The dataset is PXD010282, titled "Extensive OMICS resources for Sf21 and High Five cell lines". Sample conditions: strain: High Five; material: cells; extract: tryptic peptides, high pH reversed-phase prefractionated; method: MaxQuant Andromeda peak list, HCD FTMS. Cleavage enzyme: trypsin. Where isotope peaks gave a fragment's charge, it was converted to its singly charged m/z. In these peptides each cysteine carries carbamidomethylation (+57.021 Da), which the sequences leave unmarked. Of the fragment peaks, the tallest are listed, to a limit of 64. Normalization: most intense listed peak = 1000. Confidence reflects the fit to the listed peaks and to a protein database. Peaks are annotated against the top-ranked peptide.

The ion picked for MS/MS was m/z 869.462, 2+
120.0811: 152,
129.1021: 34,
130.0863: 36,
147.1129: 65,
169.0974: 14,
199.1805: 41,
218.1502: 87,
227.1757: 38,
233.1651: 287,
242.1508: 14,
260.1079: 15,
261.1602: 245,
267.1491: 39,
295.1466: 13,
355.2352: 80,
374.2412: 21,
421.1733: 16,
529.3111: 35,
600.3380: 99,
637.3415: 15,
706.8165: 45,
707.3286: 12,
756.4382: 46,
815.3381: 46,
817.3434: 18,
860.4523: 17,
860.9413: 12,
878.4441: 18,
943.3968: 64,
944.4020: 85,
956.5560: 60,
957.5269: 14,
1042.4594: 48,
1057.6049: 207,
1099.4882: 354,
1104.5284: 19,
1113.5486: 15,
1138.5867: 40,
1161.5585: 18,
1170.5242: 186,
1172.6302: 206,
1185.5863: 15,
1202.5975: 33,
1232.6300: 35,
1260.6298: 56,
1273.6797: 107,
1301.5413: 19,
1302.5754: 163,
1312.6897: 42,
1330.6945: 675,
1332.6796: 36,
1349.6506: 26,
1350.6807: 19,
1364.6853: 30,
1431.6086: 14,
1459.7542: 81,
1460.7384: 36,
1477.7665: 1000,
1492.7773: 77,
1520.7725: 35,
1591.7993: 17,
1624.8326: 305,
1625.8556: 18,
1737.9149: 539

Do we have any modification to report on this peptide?
No, there is none to report.

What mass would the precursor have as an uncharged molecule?
The expression (m/z − 1.00728) × 2 evaluates to 1736.909 Da.

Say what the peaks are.
147.1129,y1
218.1502,y2
374.2412,y4
600.3380,y6
756.4382,y7
956.5560,y9
1057.6049,y10
529.3111,y10++
1172.6302,y11
1273.6797,y12
637.3415,y12++
1330.6945,y13
1477.7665,y14
1624.8326,y15
261.1602,b2
1138.5867,b10
1364.6853,b12
1520.7725,b14
1591.7993,b15
129.1021,y1-H2O
130.0863,y1-NH3
1312.6897,y13-H2O
1459.7542,y14-H2O
1460.7384,y14-NH3
233.1651,a2
1492.7773,a14
860.4523,precursor-H2O++
860.9413,precursor-NH3++
1737.9149,precursor
267.1491,int FF-CO
295.1466,int FF
421.1733,int FGTD
120.0811,imm(F)

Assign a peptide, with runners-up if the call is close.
{"IFFGTDTSLRPEGVAK": "near certain"}

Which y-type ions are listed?
y1, y2, y4, y6, y7, y9, y10, y11, y12, y13, y14 and y15.

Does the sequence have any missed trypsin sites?
Missed cleavages: none.

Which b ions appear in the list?
b2, b10, b12, b14 and b15.